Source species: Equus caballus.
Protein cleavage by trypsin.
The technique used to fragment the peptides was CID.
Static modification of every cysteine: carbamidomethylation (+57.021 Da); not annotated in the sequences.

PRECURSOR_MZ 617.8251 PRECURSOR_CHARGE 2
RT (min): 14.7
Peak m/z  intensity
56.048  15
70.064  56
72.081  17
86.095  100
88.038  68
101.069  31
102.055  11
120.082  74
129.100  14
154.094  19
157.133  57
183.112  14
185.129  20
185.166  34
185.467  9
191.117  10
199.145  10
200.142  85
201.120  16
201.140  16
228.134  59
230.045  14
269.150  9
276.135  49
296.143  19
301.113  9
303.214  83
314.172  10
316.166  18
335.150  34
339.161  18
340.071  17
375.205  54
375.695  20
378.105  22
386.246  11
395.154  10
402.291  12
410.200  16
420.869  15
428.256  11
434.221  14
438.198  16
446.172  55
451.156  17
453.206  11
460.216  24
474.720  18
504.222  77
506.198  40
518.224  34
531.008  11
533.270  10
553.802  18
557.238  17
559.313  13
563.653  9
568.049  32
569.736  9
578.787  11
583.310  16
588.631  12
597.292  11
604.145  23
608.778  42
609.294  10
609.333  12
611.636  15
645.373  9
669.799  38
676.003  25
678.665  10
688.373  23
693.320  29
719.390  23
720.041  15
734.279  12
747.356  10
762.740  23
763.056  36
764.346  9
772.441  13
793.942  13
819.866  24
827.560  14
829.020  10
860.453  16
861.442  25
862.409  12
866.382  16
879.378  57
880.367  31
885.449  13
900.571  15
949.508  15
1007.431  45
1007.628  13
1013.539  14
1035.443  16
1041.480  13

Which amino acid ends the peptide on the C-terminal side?
Arginine, R.

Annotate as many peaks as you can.
y2 303.214, y6 747.356, y7 860.453, y9 2+ 553.802, b3 276.135, b4 375.205, b7 688.373, a2 101.069, immonium V 72.081, immonium L/I 86.095, immonium E 102.055, immonium F 120.082

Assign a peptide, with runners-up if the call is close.
1. AGFVIEAEDKR (prob. 95%)